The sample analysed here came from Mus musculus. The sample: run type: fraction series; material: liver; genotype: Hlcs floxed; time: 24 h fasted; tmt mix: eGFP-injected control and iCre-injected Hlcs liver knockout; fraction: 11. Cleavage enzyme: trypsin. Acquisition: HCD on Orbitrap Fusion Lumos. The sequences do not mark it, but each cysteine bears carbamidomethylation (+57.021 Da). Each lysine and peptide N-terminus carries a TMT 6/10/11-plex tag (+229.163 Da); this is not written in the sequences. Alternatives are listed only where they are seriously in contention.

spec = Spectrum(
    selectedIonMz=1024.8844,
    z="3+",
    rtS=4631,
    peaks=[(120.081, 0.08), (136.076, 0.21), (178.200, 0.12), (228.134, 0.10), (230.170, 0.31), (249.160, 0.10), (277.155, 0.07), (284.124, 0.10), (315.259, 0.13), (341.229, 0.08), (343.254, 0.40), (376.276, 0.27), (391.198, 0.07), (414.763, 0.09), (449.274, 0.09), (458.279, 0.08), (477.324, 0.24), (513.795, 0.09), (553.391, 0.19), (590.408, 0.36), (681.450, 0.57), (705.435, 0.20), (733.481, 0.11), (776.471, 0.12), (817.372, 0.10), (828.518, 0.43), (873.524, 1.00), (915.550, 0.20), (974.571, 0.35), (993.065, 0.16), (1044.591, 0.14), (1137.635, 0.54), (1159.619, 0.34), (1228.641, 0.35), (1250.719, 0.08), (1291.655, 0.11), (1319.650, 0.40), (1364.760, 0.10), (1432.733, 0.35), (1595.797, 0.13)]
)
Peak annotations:
- y1, 376.276
- y2, 477.324
- y3, 590.408
- y4, 705.435
- y5, 776.471
- y6, 873.524
- y7, 974.571
- y8, 1137.635
- y9, 1250.719
- y10, 1364.760
- b1, 343.254
- b3, 553.391
- b4, 681.450
- b5, 828.518
- b6, 915.550
- b7, 1044.591
- b8, 1159.619
- b9, 1319.650
- b10, 1432.733
- b11, 1595.797
- a1, 315.259
- a9, 1291.655
- int(LN), 228.134
- int(LY-CO), 249.160
- int(LY), 277.155
- int(PAD), 284.124
- int(YLN), 391.198
- imm. F, 120.081
- imm. Y, 136.076
- intact tag, 230.170
Likeliest peptide: IPLQFSEDCLYLNIYTPADLTK
Probability: 99%
Next best: n/a
Mods: only the fixed ones
Elemental formula: C136[13C]8H224N28[15N]2O41S
Calculated monoisotopic mass: 3071.6295 Da
Precursor error: +0.6 ppm
Intensity explained: 86%
Cleavages seen: 20 of 21
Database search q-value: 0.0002